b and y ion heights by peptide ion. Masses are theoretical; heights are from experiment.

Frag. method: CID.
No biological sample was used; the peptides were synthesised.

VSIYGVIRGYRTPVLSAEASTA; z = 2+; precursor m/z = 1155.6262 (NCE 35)
[520.277, 1] [b_5]
[601.822, 2] [y_12^2]
[619.345, 2] [b_6]
[632.862, 3] [b_11^2]
[636.284, 1] [y_7]
[683.354, 1] [y_13^2]
[732.429, 2] [b_7]
[749.368, 2] [y_8]
[781.446, 6] [b_14^2]
[789.915, 1] [y_15^2]
[837.988, 5] [b_15^2]
[846.457, 3] [y_16^2]
[881.504, 6] [b_16^2]
[888.530, 15] [b_8]
[895.992, 2] [y_17^2]
[917.023, 12] [b_17^2]
[924.502, 7] [y_18^2]
[945.552, 9] [b_9]
[981.544, 100] [b_18^2]
[1006.034, 2] [y_19^2]
[1017.063, 8] [b_19^2]
[1046.536, 8] [y_11]
[1060.579, 10] [b_20^2]
[1062.576, 7] [y_20^2]
[1106.092, 2] [y_21^2]
[1108.615, 7] [b_10]
[1111.102, 9] [b_21^2]
[1202.638, 5] [y_12]
[1264.716, 8] [b_11]
[1365.701, 4] [y_13]
[1422.722, 23] [y_14]
[1561.885, 6] [b_14]
[1674.969, 5] [b_15]
[1833.038, 2] [b_17]

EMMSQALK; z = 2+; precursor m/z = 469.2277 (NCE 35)
[147.113, 36] [y_1]
[260.197, 20] [y_2]
[261.090, 9] [b_2]
[331.234, 49] [y_3]
[339.186, 48] [y_6^2]
[392.131, 2] [b_3]
[459.293, 46] [y_4]
[546.325, 100] [y_5]
[677.365, 38] [y_6]
[678.259, 11] [b_6]
[791.343, 4] [b_7]

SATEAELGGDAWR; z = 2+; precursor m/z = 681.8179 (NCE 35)
[260.124, 2] [b_3]
[361.198, 15] [y_2]
[389.167, 3] [b_4]
[432.235, 10] [y_3]
[460.204, 6] [b_5]
[547.262, 11] [y_4]
[589.246, 17] [b_6]
[602.783, 21] [y_11^2]
[604.284, 42] [y_5]
[661.305, 100] [y_6]
[702.330, 29] [b_7]
[759.352, 22] [b_8]
[774.389, 37] [y_7]
[816.373, 7] [b_9]
[903.432, 26] [y_8]
[931.400, 8] [b_10]
[974.469, 17] [y_9]
[1002.437, 12] [b_11]
[1103.512, 4] [y_10]
[1188.517, 10] [b_12]
[1204.559, 1] [y_11]

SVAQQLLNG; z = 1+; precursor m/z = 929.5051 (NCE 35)
[386.203, 5] [b_4]
[514.262, 20] [b_5]
[544.309, 15] [y_5]
[627.346, 63] [b_6]
[672.367, 22] [y_6]
[740.430, 100] [b_7]
[743.405, 28] [y_7]
[854.473, 87] [b_8]

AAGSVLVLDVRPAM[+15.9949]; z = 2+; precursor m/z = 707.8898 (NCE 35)
[237.090, 2] [y_2]
[334.143, 46] [y_3]
[386.203, 5] [b_5]
[490.244, 51] [y_4]
[499.287, 10] [b_6]
[541.322, 3] [b_11^2]
[564.826, 1] [y_10^2]
[589.313, 47] [y_5]
[598.356, 28] [b_7]
[625.367, 2] [b_13^2]
[636.853, 5] [y_12^2]
[672.371, 1] [y_13^2]
[711.440, 1] [b_8]
[817.424, 73] [y_7]
[826.467, 19] [b_9]
[916.492, 39] [y_8]
[925.535, 28] [b_10]
[1029.576, 30] [y_9]
[1081.636, 100] [b_11]
[1128.645, 4] [y_10]
[1249.726, 3] [b_13]

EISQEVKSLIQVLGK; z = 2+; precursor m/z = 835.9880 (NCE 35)
[317.218, 3] [y_3]
[407.719, 1] [b_7^2]
[416.287, 3] [y_4]
[429.276, 2] [y_8^2]
[507.777, 2] [b_9^2]
[542.858, 2] [y_10^2]
[544.345, 5] [y_5]
[564.319, 3] [b_10^2]
[587.267, 5] [b_5]
[607.379, 3] [y_11^2]
[628.348, 2] [b_11^2]
[657.429, 7] [y_6]
[671.409, 6] [y_12^2]
[677.882, 3] [b_12^2]
[686.336, 6] [b_6]
[714.925, 26] [y_13^2]
[734.424, 6] [b_13^2]
[762.935, 6] [b_14^2]
[770.513, 12] [y_7]
[771.467, 15] [y_14^2]
[814.430, 100] [b_7]
[857.545, 16] [y_8]
[901.463, 2] [b_8]
[985.640, 14] [y_9]
[1014.547, 6] [b_9]
[1084.709, 9] [y_10]
[1127.631, 5] [b_10]
[1213.751, 5] [y_11]
[1354.758, 3] [b_12]
[1428.842, 2] [y_13]
[1467.842, 5] [b_13]
[1524.863, 3] [b_14]

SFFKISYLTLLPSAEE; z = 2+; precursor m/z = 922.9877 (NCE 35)
[532.225, 69] [y_5]
[623.355, 4] [b_5]
[645.309, 43] [y_6]
[710.387, 6] [b_6]
[732.403, 4] [y_13^2]
[758.393, 7] [y_7]
[805.937, 3] [y_14^2]
[849.461, 5] [b_15^2]
[859.441, 21] [y_8]
[873.451, 9] [b_7]
[972.525, 9] [y_9]
[986.535, 25] [b_8]
[1087.582, 10] [b_9]
[1135.588, 6] [y_10]
[1200.666, 43] [b_10]
[1222.620, 3] [y_11]
[1313.750, 100] [b_11]
[1335.704, 2] [y_12]
[1568.872, 2] [b_14]